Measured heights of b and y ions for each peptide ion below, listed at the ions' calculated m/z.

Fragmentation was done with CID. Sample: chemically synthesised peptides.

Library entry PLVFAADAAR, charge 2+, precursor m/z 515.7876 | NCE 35
  175.119[20] y1
  211.144[460] b2
  246.156[20] y2
  310.213[320] b3
  317.193[100] y3
  410.719[20] y8^2
  432.220[120] y4
  457.281[150] b4
  467.261[10] y9^2
  503.257[330] y5
  528.318[80] b5
  574.294[440] y6
  599.355[70] b6
  714.382[70] b7
  721.363[1000] y7
  785.419[20] b8
  820.431[880] y8
  856.456[10] b9
  933.515[80] y9

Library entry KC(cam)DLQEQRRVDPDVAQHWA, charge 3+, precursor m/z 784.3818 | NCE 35
  259.126[20] b4^2
  276.134[20] y2
  413.193[30] y3
  612.289[10] y5
  647.320[40] y11^2
  711.357[60] y6
  714.854[1000] b11^2
  763.381[10] b12^2
  820.894[160] b13^2
  870.428[10] b14^2
  905.947[40] b15^2
  923.437[250] y8
  969.976[410] b16^2
  974.493[50] y16^2
  1032.006[20] y17^2
  1038.464[380] y9
  1112.022[40] y18^2
  1428.701[10] b11

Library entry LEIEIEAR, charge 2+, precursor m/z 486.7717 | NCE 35
  175.119[20] y1
  243.134[510] b2
  244.645[40] y4^2
  246.156[110] y2
  356.218[110] b3
  365.708[130] y6^2
  375.199[120] y3
  598.345[50] b5
  617.325[350] y5
  727.387[40] b6
  730.409[1000] y6
  798.424[10] b7
  859.452[40] y7

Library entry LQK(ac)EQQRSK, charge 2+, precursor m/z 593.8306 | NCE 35
  234.145[90] y2
  242.150[220] b2
  259.656[90] y4^2
  335.182[20] b5^2
  390.246[250] y3
  399.211[20] b6^2
  412.255[400] b3
  473.259[740] y7^2
  477.262[40] b7^2
  518.305[420] y4
  520.778[150] b8^2
  537.289[280] y8^2
  541.298[220] b4
  646.363[640] y5
  669.357[30] b5
  775.406[660] y6
  797.415[70] b6
  945.511[1000] y7
  953.516[190] b7
  1040.548[120] b8

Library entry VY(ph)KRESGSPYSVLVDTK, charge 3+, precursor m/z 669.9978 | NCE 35
  248.160[190] y2
  343.105[50] b2
  363.187[40] y3
  378.676[20] b5^2
  450.702[20] b7^2
  462.256[60] y4
  494.218[100] b8^2
  511.282[150] y9^2
  542.745[20] b9^2
  554.798[20] y10^2
  575.340[70] y5
  624.276[120] b10^2
  627.301[20] b4
  717.327[80] b12^2
  756.344[30] b5
  761.440[140] y7
  769.396[10] y14^2
  773.869[120] b13^2
  823.403[100] b14^2
  833.444[90] y15^2
  880.916[1000] b15^2
  900.398[30] b7
  924.504[70] y8
  931.440[130] b16^2
  987.430[60] b8
  1021.556[90] y9

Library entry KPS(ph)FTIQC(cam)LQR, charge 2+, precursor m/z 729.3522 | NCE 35
  226.155[480] b2
  303.178[170] y2
  321.138[20] b5^2
  352.679[10] y5^2
  409.221[90] y6^2
  416.262[70] y3
  459.745[20] y7^2
  521.725[60] b8^2
  533.279[40] y8^2
  540.222[80] b4
  576.292[260] y4
  578.267[70] b9^2
  616.778[290] y9^2
  641.269[80] b5
  642.296[120] b10^2
  665.305[570] y10^2
  704.351[480] y5
  754.354[80] b6
  817.435[170] y6
  882.412[80] b7
  918.483[270] y7
  1042.443[30] b8
  1065.551[420] y8
  1155.527[70] b9
  1232.549[1000] y9
  1283.585[80] b10
  1329.602[40] y10

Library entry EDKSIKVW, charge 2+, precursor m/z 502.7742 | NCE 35
  205.097[1000] y1
  245.077[70] b2
  304.166[460] y2
  351.195[20] b6^2
  373.172[90] b3
  380.739[840] y6^2
  400.729[110] b7^2
  432.261[330] y3
  438.253[790] y7^2
  460.204[40] b4
  545.345[190] y4
  573.288[100] b5
  632.377[540] y5
  701.383[170] b6
  760.472[150] y6
  800.451[650] b7
  875.499[20] y7

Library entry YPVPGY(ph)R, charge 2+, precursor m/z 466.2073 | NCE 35
  261.123[190] b2
  286.615[100] y4^2
  336.149[140] y5^2
  360.192[330] b3
  384.676[130] y6^2
  457.245[660] b4
  475.170[30] y3
  572.223[1000] y4
  671.291[180] y5
  768.344[20] y6

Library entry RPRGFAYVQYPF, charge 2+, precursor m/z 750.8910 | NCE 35
  254.161[120] b2
  263.139[360] y2
  410.262[70] b3
  424.730[70] b7^2
  426.202[140] y3
  467.284[20] b4
  474.264[100] b8^2
  538.293[1000] b9^2
  554.261[30] y4
  614.352[30] b5
  619.825[740] b10^2
  624.314[20] y10^2
  653.329[30] y5
  668.352[460] b11^2
  685.389[40] b6
  816.393[10] y6
  848.453[60] b7
  947.521[90] b8
  1075.580[100] b9
  1091.520[20] y9
  1238.643[200] b10
  1247.621[180] y10
  1344.674[80] y11

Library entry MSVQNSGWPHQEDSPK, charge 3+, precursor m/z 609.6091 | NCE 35
  219.080[70] b2
  244.166[20] y2
  318.148[30] b3
  331.198[110] y3
  420.696[60] y7^2
  446.207[110] b4
  469.222[470] y8^2
  560.250[70] b5
  562.262[200] y9^2
  575.267[20] y5
  590.773[380] y10^2
  634.289[270] y11^2
  647.282[20] b6
  691.310[870] y12^2
  703.326[40] y6
  704.303[40] b7
  748.815[90] b13^2
  755.339[470] y13^2
  804.874[950] y14^2
  840.385[80] y7
  840.857[10] b15^2
  848.390[1000] y15^2
  890.383[40] b8
  937.437[220] y8

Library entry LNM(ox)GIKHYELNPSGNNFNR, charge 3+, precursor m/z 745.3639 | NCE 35
  289.162[10] y2
  405.718[10] b7^2
  432.191[20] b4
  436.230[40] y3
  453.215[350] y8^2
  487.250[30] b8^2
  510.236[50] y9^2
  545.275[30] b5
  550.273[30] y4
  551.771[100] b9^2
  608.313[260] b10^2
  631.300[20] y11^2
  664.316[50] y5
  665.335[810] b11^2
  673.370[20] b6
  712.831[120] y12^2
  713.861[190] b12^2
  721.338[190] y6
  757.377[30] b13^2
  781.361[50] y13^2
  785.888[30] b14^2
  808.370[130] y7
  810.429[30] b7
  842.909[30] b15^2
  845.408[30] y14^2
  899.931[20] b16^2
  901.950[20] y15^2
  905.422[1000] y8
  930.461[100] y16^2
  973.492[30] b8
  1003.979[40] y17^2
  1019.465[170] y9
  1030.486[20] b18^2
  1102.535[50] b9
  1132.549[70] y10
  1215.619[40] b10
  1261.592[10] y11
  1329.662[100] b11

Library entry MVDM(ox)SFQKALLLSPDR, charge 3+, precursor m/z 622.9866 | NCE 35
  231.116[10] b2
  294.161[10] y5^2
  346.143[10] b3
  350.703[20] y6^2
  387.199[340] y3
  407.245[10] y7^2
  474.231[960] y4
  492.220[40] b8^2
  493.179[40] b4
  506.811[20] y9^2
  527.738[300] b9^2
  570.840[170] y10^2
  580.211[40] b5
  584.280[750] b10^2
  587.315[780] y5
  640.823[1000] b11^2
  644.375[20] y11^2
  687.891[50] y12^2
  697.365[720] b12^2
  700.399[370] y6
  727.279[70] b6
  740.881[700] b13^2
  761.408[50] y13^2
  789.407[10] b14^2
  813.483[80] y7
  818.922[140] y14^2
  846.920[20] b15^2
  855.338[80] b7
  868.456[20] y15^2
  884.520[30] y8
  983.432[20] b8
  1054.470[70] b9
  1167.554[80] b10
  1280.638[10] b11

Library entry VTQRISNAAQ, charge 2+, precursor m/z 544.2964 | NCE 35
  201.123[40] b2
  218.114[140] y2
  289.151[70] y3
  403.194[100] y4
  435.743[80] b8^2
  444.238[80] y8^2
  471.262[170] b9^2
  485.283[100] b4
  490.226[110] y5
  494.762[60] y9^2
  598.367[170] b5
  603.310[50] y6
  685.399[190] b6
  759.411[50] y7
  799.442[190] b7
  870.479[360] b8
  887.469[70] y8
  941.516[1000] b9